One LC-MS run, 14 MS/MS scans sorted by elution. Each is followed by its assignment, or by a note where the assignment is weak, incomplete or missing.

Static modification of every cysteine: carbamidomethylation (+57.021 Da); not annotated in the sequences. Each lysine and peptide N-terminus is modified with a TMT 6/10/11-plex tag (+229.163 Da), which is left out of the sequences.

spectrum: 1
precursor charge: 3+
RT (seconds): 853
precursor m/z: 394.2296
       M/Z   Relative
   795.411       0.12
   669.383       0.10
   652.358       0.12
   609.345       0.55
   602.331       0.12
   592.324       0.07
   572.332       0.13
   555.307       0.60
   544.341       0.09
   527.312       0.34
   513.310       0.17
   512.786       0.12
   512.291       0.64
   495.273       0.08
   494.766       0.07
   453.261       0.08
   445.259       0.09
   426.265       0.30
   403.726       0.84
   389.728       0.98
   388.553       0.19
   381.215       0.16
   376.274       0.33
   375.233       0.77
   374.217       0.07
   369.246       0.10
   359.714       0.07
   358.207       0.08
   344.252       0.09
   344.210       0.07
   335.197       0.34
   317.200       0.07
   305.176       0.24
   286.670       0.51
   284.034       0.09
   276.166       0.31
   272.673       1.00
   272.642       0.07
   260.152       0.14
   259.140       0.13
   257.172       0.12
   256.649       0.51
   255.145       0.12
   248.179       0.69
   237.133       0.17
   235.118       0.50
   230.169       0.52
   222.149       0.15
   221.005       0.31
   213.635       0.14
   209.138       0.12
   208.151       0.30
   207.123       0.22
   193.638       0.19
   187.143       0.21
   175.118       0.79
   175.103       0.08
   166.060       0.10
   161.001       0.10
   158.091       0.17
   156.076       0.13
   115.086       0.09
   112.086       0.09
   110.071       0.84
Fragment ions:
110.071 imm. H
112.086 imm. R-NH3
158.091 y1-NH3
175.118 y1
193.638 b1^2+
207.123 internal PH-CO
209.138 internal HV-CO
213.635 b2-NH3^2+
222.149 b2^2+
230.169 whole tag
235.118 internal PH
237.133 internal HV
256.649 y4^2+
259.140 y2-NH3
276.166 y2
286.670 b3^2+
305.176 y5^2+
335.197 b4^2+
358.207 y3-NH3
375.233 y3
388.553 precursor-NH3^3+
403.726 b5^2+
426.265 b2-NH3
453.261 b6^2+
512.291 y4
544.341 a3
555.307 b3-NH3
572.332 b3
609.345 y5
652.358 b4-NH3
669.383 b4
795.411 y7
Likeliest peptide: RGEPHVTR
Estimated probability: 0.99
Calculated mass: 1179.6675 Da; Precursor error: -0.5 ppm; Order taken from the database: none

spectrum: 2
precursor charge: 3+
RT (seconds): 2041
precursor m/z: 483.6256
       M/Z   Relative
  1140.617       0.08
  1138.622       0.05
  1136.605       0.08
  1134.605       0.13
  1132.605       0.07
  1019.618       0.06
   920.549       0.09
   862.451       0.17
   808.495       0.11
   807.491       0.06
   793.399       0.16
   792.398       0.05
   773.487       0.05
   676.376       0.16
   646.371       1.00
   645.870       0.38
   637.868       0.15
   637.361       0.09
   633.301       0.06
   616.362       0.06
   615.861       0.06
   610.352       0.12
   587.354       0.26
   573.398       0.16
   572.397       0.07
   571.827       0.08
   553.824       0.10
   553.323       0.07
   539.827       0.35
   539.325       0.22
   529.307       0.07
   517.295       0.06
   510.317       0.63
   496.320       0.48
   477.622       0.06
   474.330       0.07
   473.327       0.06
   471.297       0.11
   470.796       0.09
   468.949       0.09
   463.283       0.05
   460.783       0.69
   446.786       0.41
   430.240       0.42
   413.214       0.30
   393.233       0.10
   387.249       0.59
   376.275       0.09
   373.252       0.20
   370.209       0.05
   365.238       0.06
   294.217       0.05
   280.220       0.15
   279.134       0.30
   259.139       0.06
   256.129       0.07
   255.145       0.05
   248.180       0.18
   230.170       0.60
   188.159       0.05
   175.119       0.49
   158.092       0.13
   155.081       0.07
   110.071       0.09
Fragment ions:
158.092 y1-NH3
175.119 y1
230.170 whole tag
256.129 internal PGT
259.139 y2-NH3
294.217 b1^2+
387.249 b3^2+
413.214 y4-NH3
430.240 y4
460.783 b4^2+
477.622 precursor-H2O^3+
510.317 b5^2+
529.307 y5
587.354 b7^2+
676.376 y6
773.487 b3
1019.618 b5
Likeliest peptide: KGEFVPGTR
Estimated probability: 0.99
Calculated mass: 1447.8553 Da; Precursor error: -0.2 ppm; Order taken from the database: G2-E3, P6-G7

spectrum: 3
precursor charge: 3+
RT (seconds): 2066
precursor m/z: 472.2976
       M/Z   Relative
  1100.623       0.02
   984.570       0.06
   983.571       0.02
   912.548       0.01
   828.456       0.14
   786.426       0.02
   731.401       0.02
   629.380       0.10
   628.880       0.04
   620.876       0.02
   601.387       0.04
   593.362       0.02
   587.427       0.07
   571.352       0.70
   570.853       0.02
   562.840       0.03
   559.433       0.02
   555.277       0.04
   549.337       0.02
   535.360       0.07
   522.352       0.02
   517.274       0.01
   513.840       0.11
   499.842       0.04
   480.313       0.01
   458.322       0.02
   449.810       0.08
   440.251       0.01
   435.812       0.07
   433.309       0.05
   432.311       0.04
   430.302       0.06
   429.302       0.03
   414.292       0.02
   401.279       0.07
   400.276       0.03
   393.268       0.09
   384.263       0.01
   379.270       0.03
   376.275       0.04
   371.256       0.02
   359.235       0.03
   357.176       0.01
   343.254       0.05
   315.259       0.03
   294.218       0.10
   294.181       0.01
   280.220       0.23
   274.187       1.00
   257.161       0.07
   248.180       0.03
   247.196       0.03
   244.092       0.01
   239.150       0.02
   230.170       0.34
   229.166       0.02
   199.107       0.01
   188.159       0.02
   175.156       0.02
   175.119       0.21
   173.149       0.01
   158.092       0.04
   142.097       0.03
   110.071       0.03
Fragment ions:
158.092 y1-NH3
175.119 y1
199.107 internal PT
230.170 whole tag
244.092 internal QD
257.161 y2-NH3
274.187 y2
294.218 b1^2+
357.176 internal LQD
384.263 b3-H2O^2+
393.268 b3^2+
440.251 internal PTLQ
449.810 b4^2+
513.840 b5^2+
517.274 y4
555.277 internal PTLQD
559.433 a1
562.840 b6-NH3^2+
571.352 b6^2+
587.427 b1
731.401 y6
828.456 y7
Likeliest peptide: KPTLQDVR
Estimated probability: 0.99
Calculated mass: 1413.8709 Da; Precursor error: +0.0 ppm; Protein: General transcription factor 3C polypeptide 1 (Gtf3c1, Q8K284); Order taken from the database: none

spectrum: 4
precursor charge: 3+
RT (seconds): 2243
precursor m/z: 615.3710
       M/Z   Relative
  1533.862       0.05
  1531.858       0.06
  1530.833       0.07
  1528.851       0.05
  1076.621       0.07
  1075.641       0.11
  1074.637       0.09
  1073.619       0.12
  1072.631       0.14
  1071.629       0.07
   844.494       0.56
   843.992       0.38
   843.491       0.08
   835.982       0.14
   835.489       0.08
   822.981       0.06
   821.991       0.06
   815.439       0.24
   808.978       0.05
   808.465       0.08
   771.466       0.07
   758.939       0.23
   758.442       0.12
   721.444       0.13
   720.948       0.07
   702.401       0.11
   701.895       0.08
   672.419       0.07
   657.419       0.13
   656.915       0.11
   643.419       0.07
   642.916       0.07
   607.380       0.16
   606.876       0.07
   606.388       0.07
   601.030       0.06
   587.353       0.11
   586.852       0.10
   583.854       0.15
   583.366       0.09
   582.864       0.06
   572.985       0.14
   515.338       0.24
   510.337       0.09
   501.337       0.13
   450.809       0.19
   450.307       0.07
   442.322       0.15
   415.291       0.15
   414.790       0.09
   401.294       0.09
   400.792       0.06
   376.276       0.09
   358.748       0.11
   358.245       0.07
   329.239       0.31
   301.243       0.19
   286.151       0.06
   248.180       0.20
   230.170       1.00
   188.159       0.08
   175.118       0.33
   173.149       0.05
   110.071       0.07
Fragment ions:
175.118 y1
230.170 whole tag
286.151 y2-NH3
301.243 a1
329.239 b1
442.322 b2
515.338 b5^2+
586.852 y8^2+
587.353 y8^2+ isotope
607.380 b7^2+
656.915 b8^2+
657.419 b8^2+ isotope
672.419 b4
701.895 y10^2+
702.401 y10^2+ isotope
720.948 b9^2+
758.442 y11^2+
771.466 b10^2+
815.439 y7
835.489 b11^2+
Likeliest peptide: VITEKPSVQTQR
Estimated probability: 0.99
Calculated mass: 1843.0933 Da; Precursor error: -1.1 ppm; Protein: A-kinase anchor protein 5 (Akap5, D3YVF0); Order taken from the database: T3-E4, P6-S7

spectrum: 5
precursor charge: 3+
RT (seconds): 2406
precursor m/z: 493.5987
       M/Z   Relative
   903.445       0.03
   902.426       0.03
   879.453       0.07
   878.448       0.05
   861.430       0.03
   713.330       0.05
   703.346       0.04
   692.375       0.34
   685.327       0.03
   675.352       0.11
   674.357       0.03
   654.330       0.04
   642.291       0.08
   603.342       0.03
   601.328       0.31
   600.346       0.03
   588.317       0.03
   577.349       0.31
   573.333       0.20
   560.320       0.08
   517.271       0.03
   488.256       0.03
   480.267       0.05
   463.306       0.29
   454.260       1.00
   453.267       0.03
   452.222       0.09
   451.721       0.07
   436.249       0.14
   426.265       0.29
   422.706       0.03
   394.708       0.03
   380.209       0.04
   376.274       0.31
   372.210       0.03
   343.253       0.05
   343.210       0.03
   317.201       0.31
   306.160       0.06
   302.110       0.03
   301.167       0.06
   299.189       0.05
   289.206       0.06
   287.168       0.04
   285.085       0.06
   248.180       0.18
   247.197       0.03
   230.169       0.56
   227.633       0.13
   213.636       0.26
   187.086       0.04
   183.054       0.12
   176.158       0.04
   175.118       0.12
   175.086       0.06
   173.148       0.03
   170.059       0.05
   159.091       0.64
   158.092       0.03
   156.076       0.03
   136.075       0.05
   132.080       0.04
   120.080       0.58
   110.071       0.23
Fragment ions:
110.071 imm. H
120.080 imm. F
159.091 imm. W
227.633 b2^2+
230.169 whole tag
289.206 a1
301.167 b3^2+
302.110 internal WD
317.201 b1
376.274 y1
426.265 a2
436.249 b2-H2O
451.721 b5^2+
454.260 b2
463.306 y2
560.320 y3-NH3
573.333 a3
577.349 y3
601.328 b3
675.352 y4-NH3
692.375 y4
861.430 y5-NH3
878.448 y5
902.426 b5
Likeliest peptide: SHFWDNSK
Estimated probability: 0.99
Calculated mass: 1477.7720 Da; Precursor error: +1.6 ppm; Order taken from the database: none

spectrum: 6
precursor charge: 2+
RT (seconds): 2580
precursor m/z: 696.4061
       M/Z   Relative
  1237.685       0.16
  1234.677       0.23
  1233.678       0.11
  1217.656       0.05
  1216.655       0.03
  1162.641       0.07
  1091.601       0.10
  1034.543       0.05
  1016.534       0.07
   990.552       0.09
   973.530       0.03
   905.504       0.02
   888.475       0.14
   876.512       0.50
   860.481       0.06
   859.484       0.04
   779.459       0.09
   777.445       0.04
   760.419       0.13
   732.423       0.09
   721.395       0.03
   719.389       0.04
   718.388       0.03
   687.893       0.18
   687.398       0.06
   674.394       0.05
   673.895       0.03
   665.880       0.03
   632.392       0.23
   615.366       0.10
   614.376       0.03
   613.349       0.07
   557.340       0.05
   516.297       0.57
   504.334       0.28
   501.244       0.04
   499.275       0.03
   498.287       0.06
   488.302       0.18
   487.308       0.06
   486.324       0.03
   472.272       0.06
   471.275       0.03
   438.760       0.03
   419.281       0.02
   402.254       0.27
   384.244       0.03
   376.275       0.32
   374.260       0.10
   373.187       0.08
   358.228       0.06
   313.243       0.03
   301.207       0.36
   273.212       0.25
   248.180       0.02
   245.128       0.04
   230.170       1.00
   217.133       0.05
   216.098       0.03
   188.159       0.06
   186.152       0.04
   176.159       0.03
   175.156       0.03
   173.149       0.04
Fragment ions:
216.098 internal TN
217.133 internal PF-CO
230.170 whole tag
245.128 internal PF
273.212 a1
301.207 b1
373.187 internal PFQ
374.260 a2
376.275 y1
384.244 b2-H2O
402.254 b2
438.760 y5^2+
486.324 y2-H2O
487.308 y2-NH3
488.302 a3
498.287 b3-H2O
499.275 b3-NH3
501.244 internal PFQQ
504.334 y2
516.297 b3
613.349 b4
615.366 y3-NH3
632.392 y3
687.398 precursor-H2O^2+
687.893 precursor-NH3^2+
732.423 a5
760.419 b5
779.459 y4
859.484 y5-NH3
860.481 a6
876.512 y5
888.475 b6
973.530 y6-NH3
990.552 y6
1016.534 b7
1091.601 y7
Likeliest peptide: ATNPFQQK
Estimated probability: 0.99
Calculated mass: 1390.7974 Da; Precursor error: +0.1 ppm; Protein: Protein tweety homolog 3 (Ttyh3, Q6P5F7); Order taken from the database: none

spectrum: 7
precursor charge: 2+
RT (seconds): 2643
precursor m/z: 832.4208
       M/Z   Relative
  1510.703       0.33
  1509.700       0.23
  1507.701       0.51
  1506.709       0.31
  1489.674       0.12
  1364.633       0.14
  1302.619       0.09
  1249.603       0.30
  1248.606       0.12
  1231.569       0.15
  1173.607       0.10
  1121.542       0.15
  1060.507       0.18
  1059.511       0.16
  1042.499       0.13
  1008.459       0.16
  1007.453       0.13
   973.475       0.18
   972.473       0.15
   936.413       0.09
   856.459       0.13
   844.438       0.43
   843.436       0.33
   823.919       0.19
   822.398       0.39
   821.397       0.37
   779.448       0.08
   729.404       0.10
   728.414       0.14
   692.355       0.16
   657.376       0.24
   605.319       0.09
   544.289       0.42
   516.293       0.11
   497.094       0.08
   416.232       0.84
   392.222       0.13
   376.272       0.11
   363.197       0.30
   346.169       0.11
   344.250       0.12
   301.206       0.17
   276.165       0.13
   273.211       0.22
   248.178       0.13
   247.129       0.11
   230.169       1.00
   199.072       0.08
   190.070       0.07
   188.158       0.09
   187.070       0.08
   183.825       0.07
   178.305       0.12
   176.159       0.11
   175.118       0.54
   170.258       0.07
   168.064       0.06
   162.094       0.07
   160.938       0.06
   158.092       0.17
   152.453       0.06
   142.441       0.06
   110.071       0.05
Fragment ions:
158.092 y1-NH3
175.118 y1
187.070 internal AD
230.169 whole tag
273.211 a1
276.165 y2
301.206 b1
346.169 y3-NH3
363.197 y3
416.232 b2
516.293 a3
544.289 b3
605.319 y5
657.376 b4
692.355 y6
728.414 b5
821.397 y7
843.436 b6
936.413 y8
972.473 b7
973.475 b7 isotope
1007.453 y9
1008.459 y9 isotope
1059.511 b8
1060.507 b8 isotope
1231.569 y11-NH3
1248.606 y11
Likeliest peptide: ADQLADESLESTR
Estimated probability: 0.99
Calculated mass: 1662.8263 Da; Precursor error: +0.4 ppm; Protein: Synaptosomal-associated protein 25 (SNAP25, P60880); Order taken from the database: L9-E10

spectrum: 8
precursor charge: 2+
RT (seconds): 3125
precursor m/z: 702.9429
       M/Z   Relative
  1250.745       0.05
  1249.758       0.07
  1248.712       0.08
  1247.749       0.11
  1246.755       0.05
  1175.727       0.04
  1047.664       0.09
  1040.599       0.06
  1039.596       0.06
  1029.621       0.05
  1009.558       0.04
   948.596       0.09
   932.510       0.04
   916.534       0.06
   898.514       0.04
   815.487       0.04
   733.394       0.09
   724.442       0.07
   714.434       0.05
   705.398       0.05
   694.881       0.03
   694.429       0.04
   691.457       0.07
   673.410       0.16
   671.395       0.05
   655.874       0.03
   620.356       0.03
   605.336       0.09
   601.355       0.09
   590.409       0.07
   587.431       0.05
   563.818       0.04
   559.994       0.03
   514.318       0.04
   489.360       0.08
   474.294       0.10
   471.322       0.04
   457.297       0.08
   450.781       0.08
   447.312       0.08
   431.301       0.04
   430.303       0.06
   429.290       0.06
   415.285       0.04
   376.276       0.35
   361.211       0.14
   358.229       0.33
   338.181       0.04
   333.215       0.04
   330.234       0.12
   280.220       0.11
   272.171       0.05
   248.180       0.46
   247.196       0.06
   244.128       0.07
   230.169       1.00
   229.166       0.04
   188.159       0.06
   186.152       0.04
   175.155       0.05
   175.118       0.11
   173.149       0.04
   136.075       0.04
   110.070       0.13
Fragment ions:
230.169 whole tag
244.128 internal VGS
330.234 a1
358.229 b1
376.276 y1
457.297 b2
489.360 y2
514.318 b3
590.409 y3
601.355 b4
691.457 y4
694.429 precursor-NH3^2+
714.434 b5
815.487 b6
898.514 b7-H2O
916.534 b7
948.596 y7
1029.621 b8
1047.664 y8
Likeliest peptide: QVGSLTTIK
Estimated probability: 0.99
Calculated mass: 1403.8754 Da; Precursor error: -2.9 ppm; Protein: Zinc finger protein 1 (Zfp1, P08042); Order taken from the database: none

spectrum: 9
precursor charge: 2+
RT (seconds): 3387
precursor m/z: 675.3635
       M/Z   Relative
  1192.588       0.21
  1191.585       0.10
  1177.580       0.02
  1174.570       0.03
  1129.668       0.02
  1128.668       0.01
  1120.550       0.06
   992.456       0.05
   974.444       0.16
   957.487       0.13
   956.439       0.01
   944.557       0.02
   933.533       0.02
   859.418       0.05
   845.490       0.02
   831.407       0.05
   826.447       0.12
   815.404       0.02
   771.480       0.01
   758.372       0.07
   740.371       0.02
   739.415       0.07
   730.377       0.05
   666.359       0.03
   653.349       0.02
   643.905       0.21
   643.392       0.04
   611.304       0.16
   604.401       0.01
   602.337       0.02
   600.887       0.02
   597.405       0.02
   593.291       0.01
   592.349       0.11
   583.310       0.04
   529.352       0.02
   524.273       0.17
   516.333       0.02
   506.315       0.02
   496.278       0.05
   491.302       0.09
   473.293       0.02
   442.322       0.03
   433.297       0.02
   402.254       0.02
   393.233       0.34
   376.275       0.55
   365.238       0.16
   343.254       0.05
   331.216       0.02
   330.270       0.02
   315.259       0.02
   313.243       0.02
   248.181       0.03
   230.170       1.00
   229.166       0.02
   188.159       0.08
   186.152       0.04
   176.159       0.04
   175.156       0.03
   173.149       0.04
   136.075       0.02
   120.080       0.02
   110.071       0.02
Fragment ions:
120.080 imm. F
136.075 imm. Y
230.170 whole tag
365.238 a1
376.275 y1
393.233 b1
473.293 y2-H2O
491.302 y2
496.278 a2
524.273 b2
583.310 a3
592.349 y3
593.291 b3-H2O
611.304 b3
666.359 precursor-H2O^2+
730.377 a4
739.415 y4
758.372 b4
826.447 y5
859.418 b5
956.439 b6-H2O
957.487 y6
974.444 b6
Likeliest peptide: YMSFTDK
Estimated probability: 0.99
Calculated mass: 1348.7103 Da; Precursor error: +1.6 ppm; Order taken from the database: none

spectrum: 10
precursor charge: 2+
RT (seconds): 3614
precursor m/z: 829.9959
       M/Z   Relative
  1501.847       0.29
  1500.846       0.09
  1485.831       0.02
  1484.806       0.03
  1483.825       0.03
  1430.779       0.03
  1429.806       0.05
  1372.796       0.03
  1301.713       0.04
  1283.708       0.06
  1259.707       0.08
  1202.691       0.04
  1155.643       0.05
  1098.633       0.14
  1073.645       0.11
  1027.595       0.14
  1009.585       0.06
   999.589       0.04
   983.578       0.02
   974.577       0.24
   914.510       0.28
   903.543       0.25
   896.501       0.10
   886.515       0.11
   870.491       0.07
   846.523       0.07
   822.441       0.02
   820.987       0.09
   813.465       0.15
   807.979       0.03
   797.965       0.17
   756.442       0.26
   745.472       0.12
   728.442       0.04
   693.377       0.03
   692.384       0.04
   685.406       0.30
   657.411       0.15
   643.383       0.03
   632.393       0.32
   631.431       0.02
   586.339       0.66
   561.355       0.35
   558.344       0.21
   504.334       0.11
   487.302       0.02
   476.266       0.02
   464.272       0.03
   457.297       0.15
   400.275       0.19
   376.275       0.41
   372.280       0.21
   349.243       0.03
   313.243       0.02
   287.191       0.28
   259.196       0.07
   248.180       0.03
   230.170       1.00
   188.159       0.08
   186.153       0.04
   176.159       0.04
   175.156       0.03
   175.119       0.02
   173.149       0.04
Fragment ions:
230.170 whole tag
259.196 a1
287.191 b1
372.280 a2
376.275 y1
400.275 b2
457.297 b3
487.302 y2-NH3
504.334 y2
558.344 a4
561.355 y3
586.339 b4
632.393 y4
657.411 a5
685.406 b5
728.442 y5-NH3
745.472 y5
756.442 b6
813.465 b7
820.987 precursor-H2O^2+
846.523 y6
886.515 y7-NH3
896.501 b8-H2O
903.543 y7
914.510 b8
974.577 y8
1009.585 b9-H2O
1027.595 b9
1073.645 y9
1098.633 b10
1155.643 b11
1202.691 y10
1259.707 y11
1283.708 b12
1372.796 y12
Likeliest peptide: GLGEVAGTIAGQK
Estimated probability: 0.99
Calculated mass: 1657.9769 Da; Precursor error: +0.2 ppm; Protein: N(6)-adenosine-methyltransferase catalytic subunit METTL3 (Mettl3, Q8C3P7); Order taken from the database: none

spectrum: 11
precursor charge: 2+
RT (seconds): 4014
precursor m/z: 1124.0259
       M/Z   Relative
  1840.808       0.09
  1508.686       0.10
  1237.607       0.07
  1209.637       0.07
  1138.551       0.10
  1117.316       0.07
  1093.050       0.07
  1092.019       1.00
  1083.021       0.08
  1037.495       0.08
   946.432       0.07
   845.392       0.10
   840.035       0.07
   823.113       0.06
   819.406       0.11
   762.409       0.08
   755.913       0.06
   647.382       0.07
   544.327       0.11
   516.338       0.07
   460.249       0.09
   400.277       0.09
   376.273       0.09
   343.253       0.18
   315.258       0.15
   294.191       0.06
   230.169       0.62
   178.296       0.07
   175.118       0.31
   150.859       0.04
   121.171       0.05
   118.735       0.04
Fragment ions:
175.118 y1
230.169 whole tag
315.258 a1
343.253 b1
400.277 b2
460.249 y4
544.327 b4
762.409 b6
845.392 y9-CH4SO
946.432 y10-CH4SO
1037.495 b9
1092.019 precursor-CH4SO^2+
1138.551 b10
1237.607 b11
1508.686 y16-CH4SO
Likeliest peptide: LGGSMSGMSTVTGGM[Oxidation]GMGLDR
Estimated probability: 0.50
Other contenders: LGGSMSGMSTVTGGMGM[Oxidation]GLDR, probability 0.40
Protein: Isoform 3 of Myelin expression factor 2 (Myef2, Q8C854-1)

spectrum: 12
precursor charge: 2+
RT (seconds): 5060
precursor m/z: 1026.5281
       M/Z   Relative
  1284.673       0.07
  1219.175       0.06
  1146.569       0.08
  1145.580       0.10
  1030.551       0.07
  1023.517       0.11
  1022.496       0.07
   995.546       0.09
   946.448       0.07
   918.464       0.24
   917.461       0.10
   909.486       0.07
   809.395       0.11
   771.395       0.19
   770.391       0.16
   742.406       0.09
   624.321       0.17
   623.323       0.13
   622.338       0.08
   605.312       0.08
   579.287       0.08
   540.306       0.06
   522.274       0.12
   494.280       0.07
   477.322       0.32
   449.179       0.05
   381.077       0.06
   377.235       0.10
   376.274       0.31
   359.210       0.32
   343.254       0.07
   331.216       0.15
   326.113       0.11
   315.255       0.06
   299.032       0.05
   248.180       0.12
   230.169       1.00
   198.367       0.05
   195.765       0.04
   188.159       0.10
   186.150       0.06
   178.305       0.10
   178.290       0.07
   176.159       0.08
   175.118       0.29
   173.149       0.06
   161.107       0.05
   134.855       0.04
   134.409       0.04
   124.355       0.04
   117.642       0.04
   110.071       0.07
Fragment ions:
230.169 whole tag
331.216 a1
359.210 b1
376.274 y1
477.322 y2
494.280 a2
522.274 b2
605.312 b3-H2O
623.323 b3
770.391 b4
809.395 y5
917.461 b5
1022.496 y7
1030.551 b6
Likeliest peptide: EYTFFINVCGDTK
Estimated probability: 0.99
Calculated mass: 2051.0440 Da; Precursor error: -1.1 ppm; Protein: Cation-independent mannose-6-phosphate receptor (Igf2r, Q07113); Order taken from the database: N7-V8, C9-D11

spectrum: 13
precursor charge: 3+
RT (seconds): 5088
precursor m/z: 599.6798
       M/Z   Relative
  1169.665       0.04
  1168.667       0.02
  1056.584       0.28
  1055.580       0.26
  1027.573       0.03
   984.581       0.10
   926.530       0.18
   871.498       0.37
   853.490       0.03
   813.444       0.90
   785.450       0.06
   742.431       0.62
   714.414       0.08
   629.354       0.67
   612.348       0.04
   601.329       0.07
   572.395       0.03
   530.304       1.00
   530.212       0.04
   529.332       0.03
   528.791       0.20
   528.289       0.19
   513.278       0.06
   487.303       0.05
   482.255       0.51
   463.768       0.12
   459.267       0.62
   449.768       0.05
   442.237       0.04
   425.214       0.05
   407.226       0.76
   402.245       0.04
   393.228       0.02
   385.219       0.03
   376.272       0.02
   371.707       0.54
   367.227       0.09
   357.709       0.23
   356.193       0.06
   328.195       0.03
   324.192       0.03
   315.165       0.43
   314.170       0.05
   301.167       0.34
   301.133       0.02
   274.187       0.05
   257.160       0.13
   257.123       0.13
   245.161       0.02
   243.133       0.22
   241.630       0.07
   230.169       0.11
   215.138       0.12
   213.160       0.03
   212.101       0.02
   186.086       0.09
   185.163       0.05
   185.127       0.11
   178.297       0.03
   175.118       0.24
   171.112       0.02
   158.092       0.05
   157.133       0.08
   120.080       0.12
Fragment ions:
120.080 imm. F
157.133 internal LA-CO
158.092 y1-NH3
171.112 internal VA
175.118 y1
185.127 internal LA
185.163 internal LV-CO
186.086 internal GQ
213.160 internal LV
215.138 internal LE-CO
230.169 whole tag
241.630 b2^2+
243.133 internal LE
257.123 internal AGQ
257.160 y2-NH3
274.187 y2
314.170 internal ALE
315.165 b3^2+
356.193 internal VAGQ
367.227 b1
371.707 b4^2+
385.219 y3-NH3
402.245 y3
407.226 b5^2+
442.237 y4-NH3
459.267 y4
463.768 b6^2+
482.255 b2
513.278 y5-NH3
528.289 b7^2+
528.791 b7^2+ isotope
530.304 y5
601.329 a3
612.348 y6-NH3
785.450 a5
813.444 b5
853.490 y8-H2O
871.498 y8
926.530 b6
984.581 y9
1027.573 a7
1055.580 b7
1056.584 b7 isotope
Likeliest peptide: HDFLALELVAGQVR
Estimated probability: 0.99
Calculated mass: 1796.0148 Da; Precursor error: +1.6 ppm; Order taken from the database: L8-V9

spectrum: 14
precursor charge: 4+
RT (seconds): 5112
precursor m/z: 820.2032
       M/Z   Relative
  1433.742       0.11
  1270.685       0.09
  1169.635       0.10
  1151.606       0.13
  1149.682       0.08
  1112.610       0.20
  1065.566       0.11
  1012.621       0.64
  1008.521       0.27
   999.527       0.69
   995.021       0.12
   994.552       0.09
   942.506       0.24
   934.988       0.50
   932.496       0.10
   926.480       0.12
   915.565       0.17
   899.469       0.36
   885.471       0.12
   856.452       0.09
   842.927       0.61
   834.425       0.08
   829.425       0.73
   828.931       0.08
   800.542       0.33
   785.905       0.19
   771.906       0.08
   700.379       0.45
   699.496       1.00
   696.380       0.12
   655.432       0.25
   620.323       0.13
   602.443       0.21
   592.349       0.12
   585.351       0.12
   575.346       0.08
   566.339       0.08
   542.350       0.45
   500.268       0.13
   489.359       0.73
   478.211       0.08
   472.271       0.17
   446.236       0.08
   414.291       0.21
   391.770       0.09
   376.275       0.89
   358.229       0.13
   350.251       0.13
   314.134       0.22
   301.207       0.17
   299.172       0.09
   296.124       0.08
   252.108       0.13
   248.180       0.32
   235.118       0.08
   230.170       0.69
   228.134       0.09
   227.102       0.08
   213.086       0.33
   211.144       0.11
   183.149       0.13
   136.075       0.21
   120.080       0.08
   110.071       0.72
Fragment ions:
110.071 imm. H
120.080 imm. F
136.075 imm. Y
183.149 internal PI-CO
211.144 internal PI
213.086 internal PD
228.134 internal NL
230.170 whole tag
235.118 internal HP
252.108 internal HN
296.124 internal PDT-H2O
299.172 internal NIA
314.134 internal PDT
350.251 y4^2+
358.229 b1
376.275 y1
391.770 y5-H2O^2+
446.236 internal NIAF
472.271 b2
489.359 y2
566.339 y8-H2O^2+
575.346 y8^2+
585.351 b3
602.443 y3
699.496 y4
700.379 b4
785.905 b12^2+
800.542 y5
829.425 b5
842.927 b13^2+
899.469 b14^2+
915.565 y6
926.480 b15-NH3^2+
934.988 b15^2+
942.506 b6
999.527 b7
1008.521 b16^2+
1012.621 y7
1112.610 b8
1149.682 y8
1169.635 b9
1270.685 b10
1433.742 b11
Likeliest peptide: QNLDELGIGTYHNIAFIHPDTPIIK
Estimated probability: 0.99
Calculated mass: 3276.7912 Da; Precursor error: -2.3 ppm; Order taken from the database: none

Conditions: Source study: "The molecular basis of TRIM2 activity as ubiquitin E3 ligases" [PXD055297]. The study covers Homo sapiens and Mus musculus. Experimental condition: method: TMT isobaric labelling, high pH reversed-phase fractionation, nanoLC-MS/MS DDA; fraction: fraction 3. The peptides result from digestion with trypsin. The data were collected using HCD fragmentation.